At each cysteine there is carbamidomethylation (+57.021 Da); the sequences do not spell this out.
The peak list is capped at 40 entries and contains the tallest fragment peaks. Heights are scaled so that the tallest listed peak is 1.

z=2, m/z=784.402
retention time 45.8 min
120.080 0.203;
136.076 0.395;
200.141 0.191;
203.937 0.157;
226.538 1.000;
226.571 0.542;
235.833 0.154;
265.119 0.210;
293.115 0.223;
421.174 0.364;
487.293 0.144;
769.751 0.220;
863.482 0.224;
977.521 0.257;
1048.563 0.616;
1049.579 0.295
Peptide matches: {"YEQVANGSLSSALTK": "90%"}
Matched intensity: 44%
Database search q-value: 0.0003
Protein match: Vesicular-fusion protein SEC17 (FOMPIDRAFT_1157707, S8FRI8)
Neutral mass: 1566.789 Da
Order taken from the database: Y1-E2, G7-K15
Fragment annotation:
| m/z | ion |
|---|---|
| 1048.563 | y11 |
| 136.076 | imm(Y) |
| 421.174 | b3 |
| 977.521 | y10 |
| 863.482 | y9 |
| 293.115 | b2 |
| 265.119 | a2 |

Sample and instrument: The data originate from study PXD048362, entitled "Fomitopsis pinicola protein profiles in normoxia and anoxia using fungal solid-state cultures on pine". The sample was taken from Fomitopsis pinicola. Proteins were cut into peptides with trypsin. The peptides were measured on Orbitrap Exploris 480.